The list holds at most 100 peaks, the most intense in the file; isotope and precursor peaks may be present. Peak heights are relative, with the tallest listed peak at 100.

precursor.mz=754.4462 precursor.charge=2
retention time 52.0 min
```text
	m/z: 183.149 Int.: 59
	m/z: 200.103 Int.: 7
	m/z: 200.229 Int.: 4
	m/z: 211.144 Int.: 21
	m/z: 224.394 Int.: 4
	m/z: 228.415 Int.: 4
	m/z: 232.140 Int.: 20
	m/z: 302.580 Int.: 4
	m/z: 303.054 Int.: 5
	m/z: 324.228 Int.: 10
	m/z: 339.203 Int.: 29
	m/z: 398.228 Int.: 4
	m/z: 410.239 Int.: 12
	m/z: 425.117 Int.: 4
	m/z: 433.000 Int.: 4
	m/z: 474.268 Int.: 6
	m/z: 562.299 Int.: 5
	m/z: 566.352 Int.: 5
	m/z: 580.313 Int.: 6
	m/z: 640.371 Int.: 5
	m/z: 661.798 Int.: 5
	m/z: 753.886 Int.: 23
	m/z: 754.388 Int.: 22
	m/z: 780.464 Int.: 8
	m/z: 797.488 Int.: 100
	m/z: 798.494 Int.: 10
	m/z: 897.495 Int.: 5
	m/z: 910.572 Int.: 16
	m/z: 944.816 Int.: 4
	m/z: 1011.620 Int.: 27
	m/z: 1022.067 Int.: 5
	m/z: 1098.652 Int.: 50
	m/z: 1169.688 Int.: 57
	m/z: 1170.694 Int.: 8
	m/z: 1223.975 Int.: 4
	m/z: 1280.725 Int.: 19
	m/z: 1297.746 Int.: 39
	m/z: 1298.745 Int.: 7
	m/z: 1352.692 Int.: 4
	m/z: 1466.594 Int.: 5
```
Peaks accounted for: {"183.15": "a2", "200.10": "int QA", "211.14": "b2", "232.14": "y2", "324.23": "int IPL", "339.20": "b3", "410.24": "b4", "474.27": "y4", "566.35": "int PLLLE", "580.31": "b6-18", "640.37": "y12-18(2+)", "780.46": "y7-17", "797.49": "y7", "798.49": "y7+i", "910.57": "y8", "1011.62": "y9", "1098.65": "y10", "1169.69": "y11", "1170.69": "y11+i", "1280.73": "y12-17", "1297.75": "y12", "1298.75": "y12+i"}
Best match: PIQASTIPLLLEGR - high, 99%
Modifications: none
Chemical formula: C68H118N18O20
Calculated monoisotopic mass: 1506.8770 Da
Mass error: +0.6 ppm
Matched intensity: 82%
Bond coverage: 8 of 13
Source protein: ATP-dependent RNA helicase DeaD (deaD-1, Q8KET5)
Peptide ends: one end was not made by the enzyme

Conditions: The material is from Chlorobaculum tepidum TLS. Sample details: material: extracellular sulfur globules; time: 40 hours post incubation. Proteolytic enzyme: trypsin. Peptides were fragmented with HCD.